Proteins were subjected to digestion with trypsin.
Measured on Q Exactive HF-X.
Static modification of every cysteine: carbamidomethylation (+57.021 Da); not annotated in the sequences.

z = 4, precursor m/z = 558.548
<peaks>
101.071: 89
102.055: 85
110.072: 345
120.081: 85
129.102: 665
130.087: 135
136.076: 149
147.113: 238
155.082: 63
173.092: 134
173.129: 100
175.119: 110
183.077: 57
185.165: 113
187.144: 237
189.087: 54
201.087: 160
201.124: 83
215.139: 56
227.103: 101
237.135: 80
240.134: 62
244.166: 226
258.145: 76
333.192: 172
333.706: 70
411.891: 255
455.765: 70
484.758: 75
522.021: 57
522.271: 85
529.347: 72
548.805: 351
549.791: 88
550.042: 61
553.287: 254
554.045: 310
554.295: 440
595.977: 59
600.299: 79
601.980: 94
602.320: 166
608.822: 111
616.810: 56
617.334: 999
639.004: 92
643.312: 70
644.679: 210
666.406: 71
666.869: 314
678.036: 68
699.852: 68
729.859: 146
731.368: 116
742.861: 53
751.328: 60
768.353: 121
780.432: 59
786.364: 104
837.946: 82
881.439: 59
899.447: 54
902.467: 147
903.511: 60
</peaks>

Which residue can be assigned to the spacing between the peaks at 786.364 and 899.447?
The residue matching the gap of 113.083 is leucine or isoleucine (L/I), residue mass 113.084.

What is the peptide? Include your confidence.
EAVKEDNLVHWERPQRPK
Estimated confidence: 99%

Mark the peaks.
147.11 y1 | 244.17 y2 | 455.77 y7 2+ | 548.81 y8 2+ | 617.33 y9 2+ | 411.89 y9 3+ | 666.87 y10 2+ | 780.43 y12 2+ | 837.95 y13 2+ | 902.47 y14 2+ | 601.98 y14 3+ | 644.68 y15 3+ | 201.09 b2 | 786.36 b7 | 899.45 b8 | 129.10 y1-H2O | 130.09 y1-NH3 | 608.82 y9-NH3 2+ | 183.08 b2-H2O | 768.35 b7-H2O | 881.44 b8-H2O | 102.06 a1 | 173.09 a2 | 554.05 precursor-H2O 4+ | 554.30 precursor-NH3 4+ | 237.14 internal-VH | 240.13 internal-KE-H2O | 258.15 internal-KE | 101.07 immonium Q | 110.07 immonium H | 602.32 y14 3+ M+1